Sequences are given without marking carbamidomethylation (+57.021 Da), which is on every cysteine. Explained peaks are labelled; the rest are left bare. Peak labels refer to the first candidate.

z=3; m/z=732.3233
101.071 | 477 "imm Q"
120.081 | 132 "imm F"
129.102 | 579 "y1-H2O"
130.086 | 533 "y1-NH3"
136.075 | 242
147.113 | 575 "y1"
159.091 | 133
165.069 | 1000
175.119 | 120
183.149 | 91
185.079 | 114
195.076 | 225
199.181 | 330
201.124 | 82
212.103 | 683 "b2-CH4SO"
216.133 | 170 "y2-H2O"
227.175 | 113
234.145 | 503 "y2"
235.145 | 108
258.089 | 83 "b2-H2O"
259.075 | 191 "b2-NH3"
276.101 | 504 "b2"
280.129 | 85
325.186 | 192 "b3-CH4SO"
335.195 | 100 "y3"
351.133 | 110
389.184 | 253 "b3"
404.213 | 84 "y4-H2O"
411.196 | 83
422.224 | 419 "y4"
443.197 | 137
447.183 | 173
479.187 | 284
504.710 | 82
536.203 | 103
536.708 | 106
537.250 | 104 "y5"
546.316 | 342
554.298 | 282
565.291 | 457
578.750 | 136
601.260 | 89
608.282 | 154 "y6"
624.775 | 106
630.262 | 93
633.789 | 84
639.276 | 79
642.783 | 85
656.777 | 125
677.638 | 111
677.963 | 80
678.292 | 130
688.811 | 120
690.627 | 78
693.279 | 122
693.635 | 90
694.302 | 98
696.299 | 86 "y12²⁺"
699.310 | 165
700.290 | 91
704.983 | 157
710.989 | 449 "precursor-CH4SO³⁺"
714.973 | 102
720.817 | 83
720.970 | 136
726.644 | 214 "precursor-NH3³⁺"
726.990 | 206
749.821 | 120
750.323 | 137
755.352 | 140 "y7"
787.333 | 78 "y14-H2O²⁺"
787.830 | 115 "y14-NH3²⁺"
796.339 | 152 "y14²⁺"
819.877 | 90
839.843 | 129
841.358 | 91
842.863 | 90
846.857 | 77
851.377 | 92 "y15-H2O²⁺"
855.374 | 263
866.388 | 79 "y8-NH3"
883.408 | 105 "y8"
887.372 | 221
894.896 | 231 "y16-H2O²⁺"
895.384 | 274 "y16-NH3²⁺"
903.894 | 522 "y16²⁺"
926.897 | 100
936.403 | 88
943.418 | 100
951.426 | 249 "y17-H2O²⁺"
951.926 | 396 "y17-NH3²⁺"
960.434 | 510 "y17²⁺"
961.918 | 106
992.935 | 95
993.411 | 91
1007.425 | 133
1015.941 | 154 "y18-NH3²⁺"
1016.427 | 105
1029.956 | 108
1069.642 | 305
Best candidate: M(ox)QLSQSLDNLQQFADSTSK, carrying a calcium ion in place of two protons (+37.947 Da) at an undetermined site (90%)
Precursor neutral mass: 2193.948 Da

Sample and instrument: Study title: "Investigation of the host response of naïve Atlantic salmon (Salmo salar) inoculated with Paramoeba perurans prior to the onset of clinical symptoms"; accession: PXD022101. The sample material stems from Salmo salar. Digested with trypsin. Which instrument and fragmentation? Q Exactive and HCD.